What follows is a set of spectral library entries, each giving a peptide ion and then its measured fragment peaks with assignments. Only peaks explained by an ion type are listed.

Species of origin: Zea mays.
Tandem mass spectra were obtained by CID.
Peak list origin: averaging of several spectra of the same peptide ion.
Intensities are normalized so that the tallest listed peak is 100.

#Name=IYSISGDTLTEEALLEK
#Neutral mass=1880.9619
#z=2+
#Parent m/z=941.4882
#M/Z | I | label
249.156 | 26.3 | a2
277.150 | 32.4 | b2
346.170 | 55.7 | b3-H2O
364.180 | 73.6 | b3
389.233 | 27.5 | y3
459.252 | 42.2 | b4-H2O
546.284 | 22.0 | b5-H2O
564.294 | 27.8 | b5
702.394 | 22.5 | y6
736.340 | 22.7 | b7
803.403 | 35.1 | y15²⁺
831.436 | 28.5 | y7
932.476 | 100.0 | y8
1045.565 | 25.2 | y9
1146.614 | 24.2 | y10
1318.658 | 33.6 | y12
1405.688 | 47.4 | y13
How sure: confident, 99%

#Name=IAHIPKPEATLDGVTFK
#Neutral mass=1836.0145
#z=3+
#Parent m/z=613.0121
#M/Z | I | label
294.174 | 11.0 | y2
322.181 | 43.8 | b3
395.221 | 13.3 | y3
407.269 | 10.6 | a4
435.264 | 35.0 | b4
479.272 | 10.3 | b9²⁺
529.794 | 12.5 | b10²⁺
551.309 | 23.1 | y5
551.629 | 100.0 | y15³⁺
575.308 | 45.0 | y16³⁺
586.336 | 10.5 | b11²⁺
589.299 | 33.9 | y11²⁺
607.000 | 20.6 | precursor-H2O³⁺
643.848 | 11.6 | b12²⁺
666.335 | 39.0 | y6
701.871 | 63.9 | y13²⁺
758.412 | 42.5 | y14²⁺
763.406 | 10.4 | b15-H2O²⁺
772.414 | 7.6 | b15²⁺
779.418 | 28.8 | y7
826.942 | 23.1 | y15²⁺
862.459 | 12.6 | y16²⁺
880.464 | 26.5 | y8
951.501 | 23.6 | y9
1080.542 | 8.3 | y10
1177.593 | 19.6 | y11
How sure: confident, 99%

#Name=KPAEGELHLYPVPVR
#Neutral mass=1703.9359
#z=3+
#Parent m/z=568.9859
#M/Z | I | label
354.206 | 10.8 | y3-NH3
371.232 | 16.0 | y3
431.716 | 22.9 | b8²⁺
470.298 | 6.2 | y4
484.195 | 10.3 | int(PAEGE)
488.259 | 10.2 | b9²⁺
526.279 | 6.6 | y14³⁺
563.304 | 5.4 | precursor-NH3³⁺
567.352 | 100.0 | y5
597.276 | 11.7 | int(PAEGEL)
612.289 | 10.2 | b6
640.352 | 7.6 | y11²⁺
697.376 | 9.3 | a7
704.872 | 8.0 | y12²⁺
705.376 | 9.2 | y12²⁺ iso1
708.348 | 8.8 | b7-NH3
713.385 | 5.9 | y6-NH3
725.371 | 44.4 | b7
730.413 | 69.2 | y6
740.389 | 18.7 | y13²⁺
788.916 | 42.2 | y14²⁺
834.433 | 4.9 | a8
843.496 | 45.5 | y7
862.429 | 18.5 | b8
980.554 | 17.1 | y8
1093.636 | 4.9 | y9
How sure: confident, 99%

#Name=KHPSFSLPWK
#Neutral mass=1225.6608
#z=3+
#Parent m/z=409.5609
#M/Z | I | label
249.132 | 17.1 | b2-NH3
256.141 | 25.8 | int(PW-CO)
284.138 | 26.9 | int(PW)
316.156 | 8.0 | y2-NH3
333.185 | 45.8 | y2
346.176 | 10.8 | b3-NH3
419.186 | 24.5 | int(PSFS)
430.237 | 100.0 | y3
450.234 | 22.2 | b4
543.319 | 17.2 | y4
544.313 | 7.0 | y4 iso1
597.305 | 19.0 | b5
630.348 | 36.2 | y5
667.315 | 15.6 | b6-NH3
684.338 | 49.7 | b6
864.443 | 15.6 | y7
How sure: confident, 99%